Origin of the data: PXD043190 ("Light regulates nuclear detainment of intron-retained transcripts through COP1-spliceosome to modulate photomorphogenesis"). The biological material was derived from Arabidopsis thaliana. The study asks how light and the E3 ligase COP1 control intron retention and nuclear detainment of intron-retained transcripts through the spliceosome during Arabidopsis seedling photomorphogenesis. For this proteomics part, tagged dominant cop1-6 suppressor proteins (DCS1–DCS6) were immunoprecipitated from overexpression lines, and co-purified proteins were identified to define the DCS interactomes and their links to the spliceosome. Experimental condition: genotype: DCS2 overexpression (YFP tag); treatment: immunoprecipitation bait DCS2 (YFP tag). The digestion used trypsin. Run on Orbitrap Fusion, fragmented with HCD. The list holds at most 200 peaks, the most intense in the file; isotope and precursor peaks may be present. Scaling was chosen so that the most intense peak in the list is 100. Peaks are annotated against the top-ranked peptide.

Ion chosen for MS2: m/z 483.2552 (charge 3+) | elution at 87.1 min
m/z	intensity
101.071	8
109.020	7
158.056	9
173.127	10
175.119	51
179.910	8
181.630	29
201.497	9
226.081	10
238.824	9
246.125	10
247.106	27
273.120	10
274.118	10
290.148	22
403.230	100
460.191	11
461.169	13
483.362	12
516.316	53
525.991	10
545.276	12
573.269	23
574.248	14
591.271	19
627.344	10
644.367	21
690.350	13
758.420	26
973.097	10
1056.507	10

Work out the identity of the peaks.
a1 at 101.071, y1 at 175.119, y2-17 at 273.120, b2-18 at 274.118, y2 at 290.148, y3 at 403.230, b4-18 at 460.191, b4-17 at 461.169, y4 at 516.316, b5-18 at 573.269, b5-17 at 574.248, b5 at 591.271, y5-17 at 627.344, y5 at 644.367, b6 at 690.350, y6 at 758.420

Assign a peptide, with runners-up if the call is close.
QYEGLVNQIIDR [high]

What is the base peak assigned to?
The m/z 403.230 peak is y3, meaning the last 3 residues (IDR), charge 1+.

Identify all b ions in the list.
b5 and b6.

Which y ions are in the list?
y1, y2, y3, y4, y5 and y6.